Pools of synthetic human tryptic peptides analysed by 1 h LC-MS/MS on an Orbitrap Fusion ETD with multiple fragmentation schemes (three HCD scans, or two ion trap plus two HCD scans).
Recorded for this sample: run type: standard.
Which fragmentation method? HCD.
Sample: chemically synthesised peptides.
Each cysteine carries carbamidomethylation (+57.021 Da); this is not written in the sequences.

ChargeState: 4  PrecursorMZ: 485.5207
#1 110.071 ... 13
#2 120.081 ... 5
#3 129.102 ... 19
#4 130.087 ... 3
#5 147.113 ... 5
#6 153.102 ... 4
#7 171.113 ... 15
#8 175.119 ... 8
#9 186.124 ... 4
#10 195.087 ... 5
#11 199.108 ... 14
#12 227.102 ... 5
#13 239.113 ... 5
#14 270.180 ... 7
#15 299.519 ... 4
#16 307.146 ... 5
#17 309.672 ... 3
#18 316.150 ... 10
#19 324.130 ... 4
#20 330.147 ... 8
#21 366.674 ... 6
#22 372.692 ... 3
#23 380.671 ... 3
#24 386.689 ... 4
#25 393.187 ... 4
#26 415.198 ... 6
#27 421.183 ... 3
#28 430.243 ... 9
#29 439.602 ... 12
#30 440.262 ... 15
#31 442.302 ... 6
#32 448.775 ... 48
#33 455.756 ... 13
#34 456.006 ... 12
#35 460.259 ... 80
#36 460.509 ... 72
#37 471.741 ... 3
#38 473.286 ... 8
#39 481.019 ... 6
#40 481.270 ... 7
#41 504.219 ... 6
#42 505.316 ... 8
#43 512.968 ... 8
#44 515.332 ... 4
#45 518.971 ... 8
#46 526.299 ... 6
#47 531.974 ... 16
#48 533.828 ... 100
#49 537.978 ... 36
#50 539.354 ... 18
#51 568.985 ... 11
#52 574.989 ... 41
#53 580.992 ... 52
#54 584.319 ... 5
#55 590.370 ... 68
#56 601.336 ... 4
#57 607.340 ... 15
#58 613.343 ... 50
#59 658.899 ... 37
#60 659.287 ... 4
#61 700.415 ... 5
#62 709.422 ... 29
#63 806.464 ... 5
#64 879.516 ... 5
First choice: TPEGHTHLGLPGARGLGLR
Match probability: 0.99
Mods: none | Error: -0.6 ppm | Share of listed intensity explained: 74% | Bond coverage: 12 of 18 | Neutral mass: 1938.054 Da | Stretches of unproven order: P11-R14, G15-L18
Identified fragments:
#1 110.071 ... 13 "imm(H)"
#2 120.081 ... 5 "none"
#3 129.102 ... 19 "none"
#4 130.087 ... 3 "none"
#5 147.113 ... 5 "none"
#6 153.102 ... 4 "none"
#7 171.113 ... 15 "a2"
#8 175.119 ... 8 "y1"
#9 186.124 ... 4 "none"
#10 195.087 ... 5 "internal GH"
#11 199.108 ... 14 "b2"
#12 227.102 ... 5 "internal PE"
#13 239.113 ... 5 "internal HT"
#14 270.180 ... 7 "none"
#15 299.519 ... 4 "y9^3"
#16 307.146 ... 5 "none"
#17 309.672 ... 3 "none"
#18 316.150 ... 10 "none"
#19 324.130 ... 4 "internal EGH"
#20 330.147 ... 8 "none"
#21 366.674 ... 6 "none"
#22 372.692 ... 3 "none"
#23 380.671 ... 3 "b7^2"
#24 386.689 ... 4 "none"
#25 393.187 ... 4 "none"
#26 415.198 ... 6 "none"
#27 421.183 ... 3 "internal PEGH"
#28 430.243 ... 9 "none"
#29 439.602 ... 12 "y13^3"
#30 440.262 ... 15 "y9-17^2"
#31 442.302 ... 6 "none"
#32 448.775 ... 48 "y9^2"
#33 455.756 ... 13 "none"
#34 456.006 ... 12 "none"
#35 460.259 ... 80 "y18^4"
#36 460.509 ... 72 "y18^4+i"
#37 471.741 ... 3 "none"
#38 473.286 ... 8 "y14^3"
#39 481.019 ... 6 "precursor-18^4"
#40 481.270 ... 7 "precursor-18^4+i"
#41 504.219 ... 6 "b5-18"
#42 505.316 ... 8 "y10^2"
#43 512.968 ... 8 "none"
#44 515.332 ... 4 "y5"
#45 518.971 ... 8 "y15^3"
#46 526.299 ... 6 "none"
#47 531.974 ... 16 "none"
#48 533.828 ... 100 "y11^2"
#49 537.978 ... 36 "y16^3"
#50 539.354 ... 18 "none"
#51 568.985 ... 11 "none"
#52 574.989 ... 41 "none"
#53 580.992 ... 52 "y17^3"
#54 584.319 ... 5 "none"
#55 590.370 ... 68 "y12^2"
#56 601.336 ... 4 "none"
#57 607.340 ... 15 "none"
#58 613.343 ... 50 "y18^3"
#59 658.899 ... 37 "y13^2"
#60 659.287 ... 4 "internal PEGHTH"
#61 700.415 ... 5 "y14-18^2"
#62 709.422 ... 29 "y14^2"
#63 806.464 ... 5 "y16^2"
#64 879.516 ... 5 "y9-17"